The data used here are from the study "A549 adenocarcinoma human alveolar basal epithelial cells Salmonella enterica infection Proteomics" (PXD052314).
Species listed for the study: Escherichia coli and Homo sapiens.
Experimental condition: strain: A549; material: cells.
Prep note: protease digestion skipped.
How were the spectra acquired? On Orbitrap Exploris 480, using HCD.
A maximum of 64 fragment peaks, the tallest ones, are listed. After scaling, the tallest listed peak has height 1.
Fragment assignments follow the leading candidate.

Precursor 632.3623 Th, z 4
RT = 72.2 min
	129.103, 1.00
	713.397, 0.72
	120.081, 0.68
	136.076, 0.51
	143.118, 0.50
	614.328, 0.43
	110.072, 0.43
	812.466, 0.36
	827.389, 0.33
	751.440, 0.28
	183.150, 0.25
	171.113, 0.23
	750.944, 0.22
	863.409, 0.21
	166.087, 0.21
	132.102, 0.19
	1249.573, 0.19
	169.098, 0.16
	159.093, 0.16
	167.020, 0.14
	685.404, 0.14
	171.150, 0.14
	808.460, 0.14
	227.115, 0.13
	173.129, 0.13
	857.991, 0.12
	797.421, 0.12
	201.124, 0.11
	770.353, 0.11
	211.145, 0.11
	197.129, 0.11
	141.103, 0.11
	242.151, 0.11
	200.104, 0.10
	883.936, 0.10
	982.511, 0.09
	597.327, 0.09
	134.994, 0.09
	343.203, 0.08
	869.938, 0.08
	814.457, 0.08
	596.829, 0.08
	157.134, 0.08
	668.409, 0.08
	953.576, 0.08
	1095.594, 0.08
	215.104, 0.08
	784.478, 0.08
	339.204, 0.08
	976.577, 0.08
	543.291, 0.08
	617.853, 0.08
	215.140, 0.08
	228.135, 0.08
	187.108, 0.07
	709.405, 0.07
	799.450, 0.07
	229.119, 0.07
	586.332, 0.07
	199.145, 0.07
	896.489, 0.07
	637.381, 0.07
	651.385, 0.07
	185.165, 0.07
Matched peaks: y1 +F = 166.087, y9 = 976.577, y14^2 = 750.944, y15^2 +D = 808.460, y16^2 +V = 857.991, b5 = 543.291, b6 +A = 614.328, b7 +V = 713.397, b8 +V = 812.466, y15-H2O^2 = 799.450, a6 = 586.332, a7 = 685.404, internal-AVA = 242.151, internal-PIQ = 339.204, imm(F) = 120.081, y14^2 isotope = 751.440
Shortlist:
1) SERAVAVVVDPIQSVKGKVVIDAF (0.90)
Mods: none
Formula: C114H192N30O34
Theoretical neutral mass: 2525.4217 Da
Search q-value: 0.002
From protein: 26S proteasome non-ATPase regulatory subunit 14 (PSMD14, O00487)
Organism: Homo sapiens
Measured neutral mass: 2525.420 Da